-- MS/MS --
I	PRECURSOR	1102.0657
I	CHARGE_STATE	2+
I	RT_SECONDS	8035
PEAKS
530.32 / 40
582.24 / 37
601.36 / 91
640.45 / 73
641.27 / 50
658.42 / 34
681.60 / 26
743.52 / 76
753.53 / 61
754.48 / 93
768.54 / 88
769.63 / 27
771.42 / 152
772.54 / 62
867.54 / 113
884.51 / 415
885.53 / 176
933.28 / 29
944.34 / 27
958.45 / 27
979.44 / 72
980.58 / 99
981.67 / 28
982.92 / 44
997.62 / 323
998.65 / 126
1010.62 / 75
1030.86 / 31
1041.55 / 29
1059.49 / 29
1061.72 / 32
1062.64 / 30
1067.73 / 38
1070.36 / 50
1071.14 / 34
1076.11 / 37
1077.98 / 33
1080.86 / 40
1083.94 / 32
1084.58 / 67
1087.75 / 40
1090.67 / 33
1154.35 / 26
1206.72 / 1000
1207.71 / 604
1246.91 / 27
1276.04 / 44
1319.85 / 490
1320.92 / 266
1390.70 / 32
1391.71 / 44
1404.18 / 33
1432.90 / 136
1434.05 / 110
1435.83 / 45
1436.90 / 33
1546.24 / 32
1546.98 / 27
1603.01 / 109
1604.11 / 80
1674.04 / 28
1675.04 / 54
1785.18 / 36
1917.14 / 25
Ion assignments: b_4 at 530.32, y_4 at 582.24, b_5 at 601.36, b_6-18 at 640.45, b_6 at 658.42, a_7 at 743.52, b_7-18 at 753.53, b_7-17 at 754.48, y_6 at 768.54, y_6 isotope at 769.63, b_7 at 771.42, b_7 isotope at 772.54, b_8-17 at 867.54, b_8 at 884.51, b_8 isotope at 885.53, b_9-17 at 980.58, b_9-17 isotope at 981.67, b_9 at 997.62, b_9 isotope at 998.65, y_8 at 1010.62, y_10 at 1206.72, y_10 isotope at 1207.71, y_11 at 1319.85, y_11 isotope at 1320.92, y_12 at 1432.90, y_12 isotope at 1434.05, b_13 at 1435.83, b_13 isotope at 1436.90, y_14 at 1603.01, y_15 at 1674.04, y_17 at 1917.14
Putative IDs:
- (+57.02)-TQDQAGLIIPVEISVYEDR [0.65]
Measured neutral mass: 2202.117 Da

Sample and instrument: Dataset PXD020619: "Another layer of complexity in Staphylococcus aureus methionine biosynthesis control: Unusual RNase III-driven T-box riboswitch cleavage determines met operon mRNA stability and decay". The sample was sourced from Staphylococcus aureus subsp. aureus str. Newman. Digestion of the proteins employed trypsin. Precursor fragmentation: CID. MS2 resolution: low (0.5 m/z tolerance).